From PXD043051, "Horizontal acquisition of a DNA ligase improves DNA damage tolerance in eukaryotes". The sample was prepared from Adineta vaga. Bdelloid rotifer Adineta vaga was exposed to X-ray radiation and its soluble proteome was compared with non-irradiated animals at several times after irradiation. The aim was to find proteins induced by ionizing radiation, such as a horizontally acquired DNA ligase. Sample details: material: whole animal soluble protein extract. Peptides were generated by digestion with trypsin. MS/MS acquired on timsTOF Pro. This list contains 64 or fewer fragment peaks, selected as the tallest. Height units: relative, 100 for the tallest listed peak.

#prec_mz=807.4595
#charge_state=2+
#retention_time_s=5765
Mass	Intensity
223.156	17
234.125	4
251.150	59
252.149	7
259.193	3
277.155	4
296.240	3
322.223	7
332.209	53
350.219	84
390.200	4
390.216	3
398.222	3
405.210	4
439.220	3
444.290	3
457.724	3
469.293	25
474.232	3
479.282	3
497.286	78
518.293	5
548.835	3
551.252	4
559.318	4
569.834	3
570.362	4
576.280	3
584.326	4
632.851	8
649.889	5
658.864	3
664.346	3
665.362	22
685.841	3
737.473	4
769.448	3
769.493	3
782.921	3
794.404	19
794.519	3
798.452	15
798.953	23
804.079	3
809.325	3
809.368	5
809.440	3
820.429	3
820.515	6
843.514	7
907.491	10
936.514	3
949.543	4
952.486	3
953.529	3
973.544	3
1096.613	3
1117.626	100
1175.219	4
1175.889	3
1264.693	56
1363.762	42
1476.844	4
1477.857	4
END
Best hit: HLVFPLLEFLTER 0.99
PTMs: none
Cleavages seen: 9 of 12
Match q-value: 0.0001
Neutral mass: 1612.904 Da
Order not shown by the fragments: P5-L6, T11-R13
Assigned peaks:
- 223.156: a(2)
- 251.150: b(2)
- 322.223: a(3)
- 332.209: b(3)-H2O
- 350.219: b(3)
- 390.200: LEF internal
- 405.210: y(3)
- 469.293: a(4)
- 497.286: b(4)
- 518.293: y(4)
- 559.318: y(9)++
- 632.851: y(10)++
- 665.362: y(5)
- 794.404: y(6)
- 798.452: parent-H2O++
- 798.953: parent-H2O++ isotope
- 820.515: b(7)
- 907.491: y(7)
- 949.543: b(8)
- 1096.613: b(9)
- 1117.626: y(9)
- 1264.693: y(10)
- 1363.762: y(11)
- 1476.844: y(12)
- 1477.857: y(12) isotope